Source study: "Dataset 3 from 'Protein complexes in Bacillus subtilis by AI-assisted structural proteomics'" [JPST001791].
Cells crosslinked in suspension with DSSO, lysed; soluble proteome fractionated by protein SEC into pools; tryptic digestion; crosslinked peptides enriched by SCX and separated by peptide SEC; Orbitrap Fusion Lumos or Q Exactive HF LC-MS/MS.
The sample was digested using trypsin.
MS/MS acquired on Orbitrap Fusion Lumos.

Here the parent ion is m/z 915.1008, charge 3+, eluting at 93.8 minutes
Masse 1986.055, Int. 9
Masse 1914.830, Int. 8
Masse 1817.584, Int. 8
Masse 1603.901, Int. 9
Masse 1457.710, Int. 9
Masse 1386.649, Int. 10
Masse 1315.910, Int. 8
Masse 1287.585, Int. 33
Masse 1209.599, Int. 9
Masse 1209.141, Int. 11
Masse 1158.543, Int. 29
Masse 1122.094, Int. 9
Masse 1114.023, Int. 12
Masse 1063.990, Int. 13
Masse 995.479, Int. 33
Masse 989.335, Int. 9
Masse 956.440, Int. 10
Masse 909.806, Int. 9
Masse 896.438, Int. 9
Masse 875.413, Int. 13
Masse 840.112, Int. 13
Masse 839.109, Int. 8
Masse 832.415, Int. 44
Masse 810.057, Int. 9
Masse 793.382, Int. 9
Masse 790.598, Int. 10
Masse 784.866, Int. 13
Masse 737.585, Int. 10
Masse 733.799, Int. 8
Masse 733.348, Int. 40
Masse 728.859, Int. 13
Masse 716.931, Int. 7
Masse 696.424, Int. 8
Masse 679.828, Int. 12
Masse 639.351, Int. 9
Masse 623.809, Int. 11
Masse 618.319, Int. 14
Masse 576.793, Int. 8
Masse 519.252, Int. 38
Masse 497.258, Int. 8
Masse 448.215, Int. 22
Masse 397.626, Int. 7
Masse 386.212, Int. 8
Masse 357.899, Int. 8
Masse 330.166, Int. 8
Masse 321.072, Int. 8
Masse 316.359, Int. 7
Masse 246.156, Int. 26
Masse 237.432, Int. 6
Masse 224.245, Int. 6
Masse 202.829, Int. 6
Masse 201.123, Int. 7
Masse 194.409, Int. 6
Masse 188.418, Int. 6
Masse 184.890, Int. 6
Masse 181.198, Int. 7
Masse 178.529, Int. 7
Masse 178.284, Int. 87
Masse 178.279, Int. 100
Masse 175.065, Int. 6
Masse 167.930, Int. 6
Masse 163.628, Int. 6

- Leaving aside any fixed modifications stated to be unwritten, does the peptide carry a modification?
  No, none to report.

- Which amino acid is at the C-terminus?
  Arginine [R].

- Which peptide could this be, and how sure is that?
  KIYSFEEFANQVEYYVDVASDAR (firm)

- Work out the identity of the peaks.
  246.156: y2, 448.215: y4, 519.252: y5, 618.319: y6, 733.348: y7, 832.415: y8, 995.479: y9, 1158.543: y10, 1287.585: y11, 1386.649: y12, 639.351: b5, 728.859: b12(2+), 793.382: b13(2+), 956.440: b15(2+), 784.866: b13-NH3(2+)

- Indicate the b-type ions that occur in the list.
  b5, b12, b13 and b15.

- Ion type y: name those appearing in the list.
  y2, y4, y5, y6, y7, y8, y9, y10, y11 and y12.